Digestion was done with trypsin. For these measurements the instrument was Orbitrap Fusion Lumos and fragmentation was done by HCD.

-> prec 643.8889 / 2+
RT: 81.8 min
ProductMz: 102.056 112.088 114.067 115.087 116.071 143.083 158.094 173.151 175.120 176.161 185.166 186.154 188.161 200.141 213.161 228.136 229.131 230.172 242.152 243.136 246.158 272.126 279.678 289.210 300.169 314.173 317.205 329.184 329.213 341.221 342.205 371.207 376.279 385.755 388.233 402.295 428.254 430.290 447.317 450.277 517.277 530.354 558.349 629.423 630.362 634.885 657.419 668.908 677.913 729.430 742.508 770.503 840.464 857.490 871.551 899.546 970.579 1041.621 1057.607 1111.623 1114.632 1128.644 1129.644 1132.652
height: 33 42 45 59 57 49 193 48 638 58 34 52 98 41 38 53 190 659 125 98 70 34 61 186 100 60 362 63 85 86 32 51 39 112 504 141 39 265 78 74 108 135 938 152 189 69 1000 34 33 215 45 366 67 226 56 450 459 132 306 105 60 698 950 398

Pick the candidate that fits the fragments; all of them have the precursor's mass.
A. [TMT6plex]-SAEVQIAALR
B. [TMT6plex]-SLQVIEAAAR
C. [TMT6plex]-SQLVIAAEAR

(B)

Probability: 99%
Fragment matches:
102.056: imm. E
112.088: imm. R-NH3
115.087: AA-CO internal
143.083: AA internal
158.094: y1-NH3+
175.120: y1+
185.166: VI-CO internal
200.141: QV-CO internal
213.161: VI internal
228.136: QV internal
229.131: y2-NH3+
230.172: cleaved tag
242.152: LQ internal
243.136: IE internal
246.158: y2+
272.126: EAA internal
289.210: a1+
300.169: y3-NH3+
314.173: IEA internal
317.205: b1+
341.221: LQV internal
342.205: VIE internal
371.207: y4-NH3+
388.233: y4+
402.295: a2+
430.290: b2+
517.277: y5+
530.354: a3+
558.349: b3+
629.423: a4+
630.362: y6+
634.885: prec-H2O++
657.419: b4+
729.430: y7+
742.508: a5+
770.503: b5+
840.464: y8-NH3+
857.490: y8+
871.551: a6+
899.546: b6+
970.579: b7+
1041.621: b8+